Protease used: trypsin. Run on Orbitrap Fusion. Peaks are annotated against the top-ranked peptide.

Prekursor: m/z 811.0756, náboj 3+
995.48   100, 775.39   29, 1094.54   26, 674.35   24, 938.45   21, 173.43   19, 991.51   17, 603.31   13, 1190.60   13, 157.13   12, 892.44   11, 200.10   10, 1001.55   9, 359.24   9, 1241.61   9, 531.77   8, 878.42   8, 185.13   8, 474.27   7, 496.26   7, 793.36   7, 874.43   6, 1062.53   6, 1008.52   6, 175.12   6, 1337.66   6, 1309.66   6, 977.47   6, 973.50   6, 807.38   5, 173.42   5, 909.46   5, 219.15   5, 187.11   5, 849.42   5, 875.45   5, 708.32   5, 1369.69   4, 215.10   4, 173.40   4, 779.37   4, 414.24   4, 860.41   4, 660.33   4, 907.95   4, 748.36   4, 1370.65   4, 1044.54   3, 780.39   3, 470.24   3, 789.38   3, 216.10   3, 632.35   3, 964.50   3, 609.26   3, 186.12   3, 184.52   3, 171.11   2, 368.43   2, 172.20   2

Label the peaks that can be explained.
[(175.12, "y1"), (359.24, "y3"), (474.27, "y4"), (603.31, "y5"), (674.35, "y6"), (775.39, "y7"), (938.45, "y8"), (995.48, "y9"), (1094.54, "y10"), (1241.61, "y11"), (1369.69, "y12"), (185.13, "b2"), (414.24, "b5"), (793.36, "b8"), (892.44, "b9"), (991.51, "b10"), (1062.53, "b11"), (1190.60, "b12"), (1337.66, "b13"), (977.47, "y9-18"), (660.33, "b7-18"), (874.43, "b9-18"), (973.50, "b10-18"), (1044.54, "b11-18"), (157.13, "a2"), (171.11, "internal VA"), (187.11, "internal DV-28"), (200.10, "internal AQ"), (215.10, "internal DV")]

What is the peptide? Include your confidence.
AIAGTTYDVVAQFVGYTAEDALR, probability 0.99